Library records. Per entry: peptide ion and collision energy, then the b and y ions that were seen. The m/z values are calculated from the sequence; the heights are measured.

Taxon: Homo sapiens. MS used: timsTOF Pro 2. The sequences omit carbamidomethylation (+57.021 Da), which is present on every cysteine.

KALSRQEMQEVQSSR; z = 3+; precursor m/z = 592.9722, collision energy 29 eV
349.183   27 [y3]
407.233   31 [b7^2]
472.753   4 [b8^2]
477.242   38 [y4]
536.782   41 [b9^2]
576.310   17 [y5]
601.303   15 [b10^2]
650.838   33 [b11^2]
689.331   33 [y11^2]
705.353   17 [y6]
714.867   18 [b12^2]
732.847   42 [y12^2]
789.389   37 [y13^2]
813.458   20 [b7]
824.907   100 [y14^2]
833.411   42 [y7]
944.498   8 [b8]
964.452   10 [y8]
1201.599   3 [b10]

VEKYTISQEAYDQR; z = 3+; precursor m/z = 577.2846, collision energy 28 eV
303.178   73 [y2]
326.656   47 [y5^2]
357.213   28 [b3]
411.224   59 [b7^2]
418.204   61 [y3]
455.207   56 [y7^2]
475.253   51 [b8^2]
498.723   28 [y8^2]
520.277   24 [b4]
539.774   50 [b9^2]
555.265   37 [y9^2]
575.293   24 [b10^2]
581.268   96 [y4]
621.324   26 [b5]
652.305   100 [y5]
687.320   32 [y11^2]
734.408   36 [b6]
751.368   44 [y12^2]
781.348   48 [y6]
815.889   24 [y13^2]
821.440   59 [b7]
909.406   28 [y7]
949.499   33 [b8]
996.438   32 [y8]
1078.542   38 [b9]
1149.579   15 [b10]
1427.669   11 [b12]

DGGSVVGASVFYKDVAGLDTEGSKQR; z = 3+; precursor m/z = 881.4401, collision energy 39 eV
230.077   42 [b3]
303.178   38 [y2]
317.109   17 [b4]
416.178   38 [b5]
460.725   59 [y8^2]
515.246   49 [b6]
545.778   44 [y10^2]
572.267   100 [b7]
575.326   45 [y5]
581.297   55 [y11^2]
630.831   49 [y12^2]
643.305   30 [b8]
688.344   40 [y13^2]
704.369   68 [y6]
730.337   84 [b9]
741.367   48 [b15^2]
752.392   38 [y14^2]
776.886   9 [b16^2]
805.396   49 [b17^2]
805.416   18 [y7]
907.458   41 [y16^2]
920.443   45 [y8]
976.473   8 [b11]
1000.508   65 [y18^2]
1036.026   18 [y19^2]
1064.537   27 [y20^2]
1090.549   9 [y10]
1114.071   61 [y21^2]
1161.586   44 [y11]
1163.605   63 [y22^2]
1207.122   45 [y23^2]
1234.601   26 [b25^2]
1260.654   33 [y12]
1267.632   9 [b13]

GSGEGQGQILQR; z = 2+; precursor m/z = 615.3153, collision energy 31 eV
303.178   35 [y2]
331.125   67 [b4]
416.262   24 [y3]
516.205   27 [b6]
529.346   56 [y4]
657.404   100 [y5]
701.285   22 [b8]
714.426   37 [y6]
814.369   28 [b9]
842.484   40 [y7]
899.506   56 [y8]
927.453   39 [b10]
1028.548   34 [y9]
1055.512   37 [b11]

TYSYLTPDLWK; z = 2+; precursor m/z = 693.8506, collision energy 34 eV
265.118   28 [b2]
333.192   17 [y2]
352.150   31 [b3]
446.276   10 [y3]
515.214   14 [b4]
561.303   10 [y4]
628.298   14 [b5]
658.356   65 [y5]
729.345   9 [b6]
759.404   100 [y6]
872.488   98 [y7]
941.425   5 [b8]
1035.551   38 [y8]
1054.509   10 [b9]
1122.583   80 [y9]
1240.589   4 [b10]
1285.646   5 [y10]

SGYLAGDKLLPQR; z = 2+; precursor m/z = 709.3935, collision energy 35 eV
308.124   63 [b3]
400.230   100 [y3]
421.208   43 [b4]
492.245   31 [b5]
513.314   41 [y4]
626.398   45 [y5]
754.493   43 [y6]
792.389   15 [b8]
869.520   30 [y7]
905.473   51 [b9]
926.542   88 [y8]
997.579   34 [y9]
1018.557   43 [b10]
1110.663   7 [y10]
1243.668   30 [b12]

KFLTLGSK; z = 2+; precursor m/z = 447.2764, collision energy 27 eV
234.145   7 [y2]
276.171   11 [b2]
291.166   28 [y3]
389.255   7 [b3]
404.250   14 [y4]
490.302   7 [b4]
505.298   55 [y5]
603.386   3 [b5]
618.382   90 [y6]
660.408   8 [b6]
747.440   18 [b7]
765.451   100 [y7]

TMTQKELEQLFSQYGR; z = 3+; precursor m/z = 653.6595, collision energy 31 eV
233.095   13 [b2]
334.143   10 [b3]
360.173   10 [b6^2]
379.185   21 [y6^2]
395.204   25 [y3]
481.237   25 [b8^2]
523.262   36 [y4]
545.266   53 [b9^2]
564.278   28 [y9^2]
590.297   12 [b5]
601.808   12 [b10^2]
610.294   100 [y5]
675.342   16 [b11^2]
718.858   20 [b12^2]
719.339   18 [b6]
749.388   16 [y12^2]
757.363   72 [y6]
813.418   10 [y13^2]
832.423   14 [b7]
863.942   35 [y14^2]
864.419   18 [b14^2]
870.447   17 [y7]
929.462   18 [y15^2]
961.466   15 [b8]
998.505   10 [y8]
1089.525   13 [b9]
1127.548   9 [y9]
1202.609   16 [b10]
1240.632   3 [y10]
1349.677   8 [b11]
1436.709   6 [b12]

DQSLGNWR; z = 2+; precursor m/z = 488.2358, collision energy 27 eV
244.093   12 [b2]
331.125   3 [b3]
361.198   17 [y2]
475.241   10 [y3]
532.263   100 [y4]
645.347   20 [y5]
732.379   80 [y6]
801.353   10 [b7]

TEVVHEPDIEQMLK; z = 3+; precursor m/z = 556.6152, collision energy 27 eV
231.098   50 [b2]
260.197   27 [y2]
391.237   34 [y3]
429.234   77 [b4]
487.255   69 [y8^2]
519.296   46 [y4]
566.293   17 [b5]
620.306   67 [y10^2]
639.304   53 [b11^2]
648.339   16 [y5]
669.840   100 [y11^2]
695.336   20 [b6]
719.374   61 [y12^2]
761.423   45 [y6]
783.895   29 [y13^2]
907.416   46 [b8]
973.502   48 [y8]
1020.500   21 [b9]
1102.545   17 [y9]
1149.542   16 [b10]

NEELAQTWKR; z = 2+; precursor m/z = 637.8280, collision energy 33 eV
244.093   17 [b2]
303.214   27 [y2]
373.135   100 [b3]
486.219   39 [b4]
489.293   32 [y3]
557.257   14 [b5]
590.341   39 [y4]
718.399   53 [y5]
789.437   35 [y6]
902.521   31 [y7]
1031.563   17 [y8]

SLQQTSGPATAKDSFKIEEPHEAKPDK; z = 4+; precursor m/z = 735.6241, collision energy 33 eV
329.182   68 [b3]
359.193   48 [y3]
457.241   100 [b4]
461.243   63 [y8^2]
487.287   62 [y4]
525.764   66 [y9^2]
558.288   45 [b5]
645.320   25 [b6]
687.367   34 [y6]
784.409   60 [y13^2]
824.426   59 [y7]
921.479   43 [y8]
1010.005   91 [b19^2]
1035.529   50 [y18^2]
1050.521   48 [y9]
1071.047   10 [y19^2]
1119.574   34 [y20^2]
1170.611   38 [b12]
1179.564   50 [y10]
1191.582   58 [b22^2]
1242.124   80 [y23^2]

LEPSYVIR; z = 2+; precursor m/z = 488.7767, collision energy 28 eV
243.134   3 [b2]
288.203   15 [y2]
387.271   8 [y3]
550.335   33 [y4]
637.367   52 [y5]
734.420   100 [y6]
863.462   14 [y7]